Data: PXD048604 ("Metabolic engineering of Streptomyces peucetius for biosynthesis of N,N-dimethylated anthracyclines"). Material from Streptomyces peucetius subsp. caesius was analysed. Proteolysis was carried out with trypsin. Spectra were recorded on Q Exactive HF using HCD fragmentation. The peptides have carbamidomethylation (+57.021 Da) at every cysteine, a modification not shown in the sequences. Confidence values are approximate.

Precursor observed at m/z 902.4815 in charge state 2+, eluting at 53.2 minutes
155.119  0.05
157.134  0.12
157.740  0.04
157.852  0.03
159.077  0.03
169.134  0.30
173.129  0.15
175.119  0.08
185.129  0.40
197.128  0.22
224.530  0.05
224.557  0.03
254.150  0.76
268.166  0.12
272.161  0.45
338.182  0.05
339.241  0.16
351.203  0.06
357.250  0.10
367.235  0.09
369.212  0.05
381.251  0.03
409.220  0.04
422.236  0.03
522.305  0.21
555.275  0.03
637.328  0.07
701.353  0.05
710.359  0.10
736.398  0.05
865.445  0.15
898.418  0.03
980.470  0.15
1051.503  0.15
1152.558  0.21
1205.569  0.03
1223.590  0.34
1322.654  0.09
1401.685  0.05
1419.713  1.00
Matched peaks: [(175.119, "y1 +R"), (338.182, "y2 +Y"), (409.220, "y3 +A"), (522.305, "y4 +L"), (637.328, "y5 +D"), (736.398, "y6 +V"), (865.445, "y7 +E"), (980.470, "y8 +D"), (1051.503, "y9 +A"), (1152.558, "y10 +T"), (1223.590, "y11 +A"), (1322.654, "y12 +V"), (1419.713, "y13 +P"), (710.359, "y13^2"), (185.129, "b2 +LA"), (272.161, "b3 +S"), (1205.569, "y11-H2O"), (701.353, "y13-H2O^2"), (254.150, "b3-H2O"), (367.235, "b4-H2O"), (157.134, "a2"), (159.077, "internal AS"), (169.134, "internal PV-CO"), (197.128, "internal PV"), (268.166, "internal PVA"), (369.212, "internal ASIP"), (381.251, "internal IPVA"), (555.275, "internal PVATAD")]
Candidate: LASIPVATADEVDLAYR
Reliability: confident, 99%
Formula: C80H130N20O27
Precursor mass error: +3.9 ppm
Explained intensity: 87%
Protein match: Aldehyde dehydrogenase family protein (OGH68_20345, A0ABY6I9A5)
Protein's organism: Streptomyces peucetius
Measured neutral mass: 1802.948 Da
Order not shown by the fragments: L1-A2